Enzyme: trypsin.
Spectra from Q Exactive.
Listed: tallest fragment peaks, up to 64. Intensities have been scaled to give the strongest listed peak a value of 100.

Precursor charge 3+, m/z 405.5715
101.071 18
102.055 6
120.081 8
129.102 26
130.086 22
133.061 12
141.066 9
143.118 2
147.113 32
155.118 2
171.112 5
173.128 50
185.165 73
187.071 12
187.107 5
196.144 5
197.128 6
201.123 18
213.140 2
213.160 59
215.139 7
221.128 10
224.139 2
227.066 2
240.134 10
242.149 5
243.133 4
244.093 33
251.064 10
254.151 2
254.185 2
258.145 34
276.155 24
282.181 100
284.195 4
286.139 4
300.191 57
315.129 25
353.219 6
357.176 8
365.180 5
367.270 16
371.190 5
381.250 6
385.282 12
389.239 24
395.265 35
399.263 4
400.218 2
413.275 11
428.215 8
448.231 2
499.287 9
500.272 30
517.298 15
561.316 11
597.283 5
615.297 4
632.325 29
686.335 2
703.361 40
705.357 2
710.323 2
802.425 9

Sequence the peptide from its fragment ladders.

With m/z 405.5715 and charge 3+, the precursor has a neutral mass of 1213.693 Da.

y ladder, read from the C-terminal end, beginning with water plus a proton (19.018):
y1 147.113: +128.095 = K
y2 276.155: +129.042 = E
y3 389.239: +113.084 = L/I
y4 517.298: +128.059 = Q
y5 632.325: +115.027 = D
y6 703.361: +71.036 = A
y7 802.425: +99.064 = V
From the last y ion to the intact peptide (MH+): 412.27 = a gap that this step does not resolve

b series, read from the N-terminus, beginning at a proton (1.007):
b2 213.160: +212.153 = a gap, perhaps L/I + V
b3 300.191: +87.031 = S
b4 413.275: +113.084 = L/I

These singly charged ions give only part of the sequence: [212.153]SLVADQLEK. Leu and Ile weigh the same, so both are written L.

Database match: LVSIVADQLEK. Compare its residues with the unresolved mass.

Gap 212.153 -> LV (212.152)
The peptide's calculated mass is 1213.692 Da.

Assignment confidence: 99%
Peak annotations:
| m/z | ion |
|---|---|
| 147.11 | y1 |
| 276.16 | y2 |
| 389.24 | y3 |
| 517.30 | y4 |
| 632.33 | y5 |
| 703.36 | y6 |
| 802.43 | y7 |
| 213.16 | b2 |
| 300.19 | b3 |
| 413.28 | b4 |
| 129.10 | y1-H2O |
| 130.09 | y1-NH3 |
| 258.15 | y2-H2O |
| 499.29 | y4-H2O |
| 500.27 | y4-NH3 |
| 615.30 | y5-NH3 |
| 686.34 | y6-NH3 |
| 282.18 | b3-H2O |
| 395.27 | b4-H2O |
| 185.17 | a2 |
| 385.28 | a4 |
| 143.12 | int. VA-CO |
| 171.11 | int. VA |
| 173.13 | int. SI-CO |
| 187.07 | int. AD |
| 187.11 | int. VS |
| 201.12 | int. SI |
| 215.14 | int. LE-CO |
| 242.15 | int. QL |
| 243.13 | int. LE |
| 244.09 | int. DQ |
| 284.20 | int. IVA |
| 286.14 | int. VAD |
| 315.13 | int. ADQ |
| 357.18 | int. DQL |
| 371.19 | int. QLE |
| 399.26 | int. VSIV |
| 428.22 | int. ADQL |
| 101.07 | imm. Q |
| 102.06 | imm. E |